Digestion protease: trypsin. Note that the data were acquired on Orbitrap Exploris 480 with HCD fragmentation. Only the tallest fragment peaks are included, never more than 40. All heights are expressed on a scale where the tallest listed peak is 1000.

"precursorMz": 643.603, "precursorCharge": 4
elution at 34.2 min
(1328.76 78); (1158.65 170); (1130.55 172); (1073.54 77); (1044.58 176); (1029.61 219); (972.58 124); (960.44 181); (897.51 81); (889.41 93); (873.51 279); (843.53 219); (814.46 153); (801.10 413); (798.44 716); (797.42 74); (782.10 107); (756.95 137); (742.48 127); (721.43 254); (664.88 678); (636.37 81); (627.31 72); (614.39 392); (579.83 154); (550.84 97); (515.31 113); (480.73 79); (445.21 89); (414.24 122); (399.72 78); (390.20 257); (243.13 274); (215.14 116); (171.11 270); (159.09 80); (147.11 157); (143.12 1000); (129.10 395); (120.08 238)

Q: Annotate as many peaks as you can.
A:
147.11,y1
614.39,y6
742.48,y7
843.53,y8
1029.61,y9
515.31,y9++
1158.65,y10
579.83,y10++
636.37,y11++
1328.76,y12
664.88,y12++
721.43,y13++
756.95,y14++
814.46,y15++
782.10,y22+++
801.10,y23+++
171.11,b2
797.42,b9
1130.55,b12
129.10,y1-H2O
390.20,b9-H2O++
143.12,a2
215.14,internal TI
243.13,internal IE
120.08,imm. F
159.09,imm. W

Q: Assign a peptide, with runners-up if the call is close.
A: GIGPGDKATFDALGIEWTKPVGTIK
ID confidence: near certain, 99%